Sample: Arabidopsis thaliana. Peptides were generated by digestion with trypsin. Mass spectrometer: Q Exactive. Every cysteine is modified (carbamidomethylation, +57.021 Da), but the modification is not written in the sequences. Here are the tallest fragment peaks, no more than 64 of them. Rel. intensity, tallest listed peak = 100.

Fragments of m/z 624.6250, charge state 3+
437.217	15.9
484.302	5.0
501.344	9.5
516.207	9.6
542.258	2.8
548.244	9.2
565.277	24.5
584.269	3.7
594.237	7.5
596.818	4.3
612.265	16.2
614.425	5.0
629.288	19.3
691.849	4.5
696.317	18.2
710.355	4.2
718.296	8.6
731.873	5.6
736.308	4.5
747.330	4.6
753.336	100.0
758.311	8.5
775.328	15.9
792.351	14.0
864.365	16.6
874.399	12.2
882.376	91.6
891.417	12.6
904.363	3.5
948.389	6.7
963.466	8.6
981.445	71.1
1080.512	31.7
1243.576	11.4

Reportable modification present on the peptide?
No, nothing to report.

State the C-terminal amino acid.
R, that is, arginine.

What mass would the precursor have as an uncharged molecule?
1870.853 Da; that is (m/z − 1.00728) times 3.

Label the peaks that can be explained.
437.217 (y_3), 565.277 (y_4), 696.317 (y_5), 753.336 (y_6), 882.376 (y_7), 981.445 (y_8), 1080.512 (y_9), 1243.576 (y_10), 516.207 (b_5), 629.288 (b_6), 792.351 (b_7), 891.417 (b_8), 548.244 (y_4-NH3), 736.308 (y_6-NH3), 864.365 (y_7-H2O), 612.265 (b_6-NH3), 775.328 (b_7-NH3), 874.399 (b_8-NH3)

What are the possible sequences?
  SAENNLYVVEGMQFDR	secure

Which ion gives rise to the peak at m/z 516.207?
The signal at m/z 516.207 is annotated b_5: the first 5 residues (SAENN), charge 1+.

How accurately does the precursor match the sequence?
Calc. m/z 624.6246, error +0.6 ppm.

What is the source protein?
Chaperonin 60 subunit beta 1, chloroplastic (CPN60B1, P21240), residues 236 to 251; the same sequence is also encoded elsewhere (other genes: 3).